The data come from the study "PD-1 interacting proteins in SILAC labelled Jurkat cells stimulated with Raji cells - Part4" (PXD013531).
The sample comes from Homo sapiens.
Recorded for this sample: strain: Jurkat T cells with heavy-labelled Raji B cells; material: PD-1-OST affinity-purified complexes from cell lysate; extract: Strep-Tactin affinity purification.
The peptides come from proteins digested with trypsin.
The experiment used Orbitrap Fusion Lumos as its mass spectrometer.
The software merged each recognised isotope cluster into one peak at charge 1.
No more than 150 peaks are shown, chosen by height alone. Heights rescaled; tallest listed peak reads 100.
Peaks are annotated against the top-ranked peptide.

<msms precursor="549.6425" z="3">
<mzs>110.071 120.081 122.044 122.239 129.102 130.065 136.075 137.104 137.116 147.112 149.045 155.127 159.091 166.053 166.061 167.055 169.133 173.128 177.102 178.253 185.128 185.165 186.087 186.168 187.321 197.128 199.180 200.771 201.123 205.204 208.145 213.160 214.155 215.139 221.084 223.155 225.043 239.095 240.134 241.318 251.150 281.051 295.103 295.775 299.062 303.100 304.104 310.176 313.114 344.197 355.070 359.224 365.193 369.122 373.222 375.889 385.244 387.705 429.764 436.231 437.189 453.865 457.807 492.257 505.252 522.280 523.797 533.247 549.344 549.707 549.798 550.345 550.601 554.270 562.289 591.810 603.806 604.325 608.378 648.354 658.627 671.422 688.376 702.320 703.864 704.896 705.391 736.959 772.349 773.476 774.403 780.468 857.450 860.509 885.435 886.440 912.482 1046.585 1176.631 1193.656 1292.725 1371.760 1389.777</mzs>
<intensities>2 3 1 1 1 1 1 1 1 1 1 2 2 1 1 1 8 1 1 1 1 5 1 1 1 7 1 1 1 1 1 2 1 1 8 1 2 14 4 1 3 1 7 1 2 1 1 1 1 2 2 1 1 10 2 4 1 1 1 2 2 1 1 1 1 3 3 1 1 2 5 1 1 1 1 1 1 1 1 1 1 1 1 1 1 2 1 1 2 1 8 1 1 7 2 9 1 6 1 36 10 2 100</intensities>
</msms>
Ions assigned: y1 +K[Label:13C(6)15N(2)] at 155.127 | y6 at 773.476 | y7 +S at 860.509 | y8 +W at 1046.585 | y8^2 at 523.797 | y9 +F at 1193.656 | y10 +V at 1292.725 | y11 +P at 1389.777 | y1-H2O at 137.116 | y9-NH3 at 1176.631 | y11-H2O at 1371.760 | b3-H2O at 240.134 | internal-PV-CO at 169.133 | internal-SI-CO at 173.128 | internal-PV at 197.128 | internal-SI at 201.123 | internal-PVF at 344.197 | immonium F at 120.081 | immonium W at 159.091
ID: GSIPVFWSQR[Label:13C(6)15N(4)]PNLK[Label:13C(6)15N(2)]
Confidence: 99%
Also possible: none
Mods: a heavy SILAC label on R10 and a heavy SILAC label on K14
Elemental formula: C64[13C]12H117N15[15N]6O19
Monoisotopic mass: 1645.9059 Da
Protein match: Phosphatidylinositol-3-phosphatase SAC1 (SACM1L, Q9NTJ5)
Position in protein: 258-271
Taxon: Homo sapiens